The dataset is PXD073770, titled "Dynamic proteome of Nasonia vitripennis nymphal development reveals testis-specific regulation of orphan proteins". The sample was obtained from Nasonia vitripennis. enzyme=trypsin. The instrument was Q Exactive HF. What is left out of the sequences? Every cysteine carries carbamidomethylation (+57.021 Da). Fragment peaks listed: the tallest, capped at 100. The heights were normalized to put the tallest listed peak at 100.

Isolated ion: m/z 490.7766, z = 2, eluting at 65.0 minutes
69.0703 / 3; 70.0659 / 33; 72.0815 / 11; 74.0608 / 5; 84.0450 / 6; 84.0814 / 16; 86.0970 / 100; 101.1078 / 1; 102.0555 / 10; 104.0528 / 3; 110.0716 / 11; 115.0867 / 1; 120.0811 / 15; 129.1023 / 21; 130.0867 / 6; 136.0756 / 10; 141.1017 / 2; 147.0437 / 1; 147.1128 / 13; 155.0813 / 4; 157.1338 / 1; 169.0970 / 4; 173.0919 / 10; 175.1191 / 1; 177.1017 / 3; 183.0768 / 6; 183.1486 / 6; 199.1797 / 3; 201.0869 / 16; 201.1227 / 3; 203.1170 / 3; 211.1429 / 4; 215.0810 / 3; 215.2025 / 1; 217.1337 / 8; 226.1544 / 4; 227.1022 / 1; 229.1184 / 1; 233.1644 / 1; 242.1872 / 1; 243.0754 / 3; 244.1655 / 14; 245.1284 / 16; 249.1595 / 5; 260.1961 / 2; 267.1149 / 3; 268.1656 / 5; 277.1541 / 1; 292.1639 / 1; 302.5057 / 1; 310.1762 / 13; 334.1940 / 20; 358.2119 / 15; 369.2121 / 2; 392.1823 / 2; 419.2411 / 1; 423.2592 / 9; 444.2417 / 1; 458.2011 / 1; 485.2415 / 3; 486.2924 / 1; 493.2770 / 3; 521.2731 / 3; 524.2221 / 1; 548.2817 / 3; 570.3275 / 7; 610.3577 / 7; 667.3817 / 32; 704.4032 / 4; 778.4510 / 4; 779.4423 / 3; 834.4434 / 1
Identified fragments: L/I immonium = 86.0970 | P immonium = 70.0659 | y(5) = 667.3817 | y(1)-H2O = 129.1023 | y(5)^2+ = 334.1940 | b(2) = 201.0869 | int PF = 245.1284 | K-NH3 immonium = 84.0814 | F immonium = 120.0811 | int IPF = 358.2119 | y(2) = 310.1762 | y(1) = 147.1128 | Y immonium = 136.0756 | a(1) = 102.0555 | a(2) = 173.0919 | y(3) = 423.2592 | int PF-CO = 217.1337 | y(4) = 570.3275 | b(2)-H2O = 183.0768 | y(1)-NH3 = 130.0867 | E-H2O immonium = 84.0450 | int IP-CO = 183.1486 | int IP = 211.1429 | int PFIY = 521.2731 | y(4)-NH3^2+ = 277.1541 | K immonium = 101.1078 | y(2)-H2O = 292.1639 | b(7) = 834.4434
What it could be:
1. EAIPFIYK, 99%
Modified residues: none; Monoisotopic mass: 979.5379 Da; Precursor mass error: +0.8 ppm; Cleavages seen: 6 of 7; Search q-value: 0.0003; Source protein: Leucine-rich PPR motif-containing protein, mitochondrial (A0A7M7LV84); Species: Nasonia vitripennis; Observed mass: 979.539 Da; Residues the ladder does not order: E1-A2